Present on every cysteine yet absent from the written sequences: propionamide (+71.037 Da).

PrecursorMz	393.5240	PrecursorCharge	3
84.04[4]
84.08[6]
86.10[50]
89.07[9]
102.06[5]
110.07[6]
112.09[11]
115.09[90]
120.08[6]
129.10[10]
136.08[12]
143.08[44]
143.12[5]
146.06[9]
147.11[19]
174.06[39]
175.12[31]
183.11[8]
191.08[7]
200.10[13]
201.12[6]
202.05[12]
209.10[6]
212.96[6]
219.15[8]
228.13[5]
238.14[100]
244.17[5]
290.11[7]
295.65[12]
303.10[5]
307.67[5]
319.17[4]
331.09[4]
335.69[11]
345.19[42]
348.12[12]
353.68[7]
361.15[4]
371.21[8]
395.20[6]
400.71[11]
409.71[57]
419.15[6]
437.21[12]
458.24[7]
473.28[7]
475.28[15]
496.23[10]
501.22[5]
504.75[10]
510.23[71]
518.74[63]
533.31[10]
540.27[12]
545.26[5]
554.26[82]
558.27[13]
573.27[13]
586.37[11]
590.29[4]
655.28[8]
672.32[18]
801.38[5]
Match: AAW(+31.99)EVDSGRR
Confidence: 0.90
Modifications: dioxidation on W3
Elemental formula: C48H75N17O18
Intensity explained: 63%
Bond coverage: 7 of 9
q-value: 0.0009
Protein match: Medium-chain specific acyl-CoA dehydrogenase, mitochondrial (ACADM, Q3SZB4)
Location: 340-349
Organism: Bos taurus
Precursor neutral mass: 1177.550 Da
Stretches of unproven order: S7-R9
Assignments: 84.04 -> immonium E-H2O, 102.06 -> immonium E, 112.09 -> immonium R-NH3, 115.09 -> a2, 143.08 -> b2, 175.12 -> y1, 238.14 -> y4^2, 290.11 -> internal AW(+31.99), 295.65 -> y5^2, 345.19 -> y6^2, 348.12 -> internal W(+31.99)E, 361.15 -> b3, 400.71 -> y7-H2O^2, 409.71 -> y7^2, 419.15 -> internal AW(+31.99)E, 458.24 -> y4-NH3, 475.28 -> y4, 510.23 -> y8-NH3^2, 518.74 -> y8^2, 545.26 -> y9-H2O^2, 554.26 -> y9^2, 573.27 -> y5-NH3, 801.38 -> y7-NH3

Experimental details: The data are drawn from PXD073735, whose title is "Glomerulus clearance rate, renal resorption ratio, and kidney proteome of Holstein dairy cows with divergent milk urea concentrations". This sample is of Bos taurus origin. Conditions of this sample: strain: German Holstein; material: kidney cortex and medulla; medium: total mixed ration, 15% crude protein. enzyme=trypsin. MS used: Q Exactive HF.